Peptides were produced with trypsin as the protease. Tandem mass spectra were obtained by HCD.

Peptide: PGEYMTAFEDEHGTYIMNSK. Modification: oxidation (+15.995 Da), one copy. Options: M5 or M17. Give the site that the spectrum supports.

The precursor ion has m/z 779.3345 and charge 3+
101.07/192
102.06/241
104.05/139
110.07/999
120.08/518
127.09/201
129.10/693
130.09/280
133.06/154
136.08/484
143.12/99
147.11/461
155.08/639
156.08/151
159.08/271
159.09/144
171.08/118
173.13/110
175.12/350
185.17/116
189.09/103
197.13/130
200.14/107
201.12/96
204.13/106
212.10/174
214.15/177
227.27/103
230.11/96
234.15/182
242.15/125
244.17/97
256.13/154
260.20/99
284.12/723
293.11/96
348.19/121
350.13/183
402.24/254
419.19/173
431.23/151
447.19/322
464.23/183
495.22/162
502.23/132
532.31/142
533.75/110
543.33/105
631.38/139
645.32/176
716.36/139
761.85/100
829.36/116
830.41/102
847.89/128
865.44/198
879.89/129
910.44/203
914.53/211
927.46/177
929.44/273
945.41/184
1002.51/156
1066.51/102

Take y(4) at 495.22, y(15)^2 at 879.89 and y(8) at 929.44: this evidence fits M17 and not M5. site: M17 | peptide: PGEYMTAFEDEHGTYIM(+15.99)NSK.

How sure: 99%
Peak identities: immonium E = 102.06; immonium M = 104.05; immonium H = 110.07; immonium F = 120.08; a(2) = 127.09; y(1)-H2O = 129.10; y(1)-NH3 = 130.09; immonium Y = 136.08; y(1) = 147.11; b(2) = 155.08; int GT = 159.08; y(2) = 234.15; a(3) = 256.13; b(3) = 284.12; int EY = 293.11; y(3) = 348.19; int GEY = 350.13; a(4) = 419.19; y(4)-CH4SO = 431.23; b(4) = 447.19; y(4) = 495.22; y(9)^2 = 533.75; y(14)^2 = 829.36; y(15)-CH4SO^2 = 847.89; y(8)-CH4SO = 865.44; y(15)^2 = 879.89; y(8) = 929.44; y(16)^2 = 945.41; y(9)-CH4SO = 1002.51; y(9) = 1066.51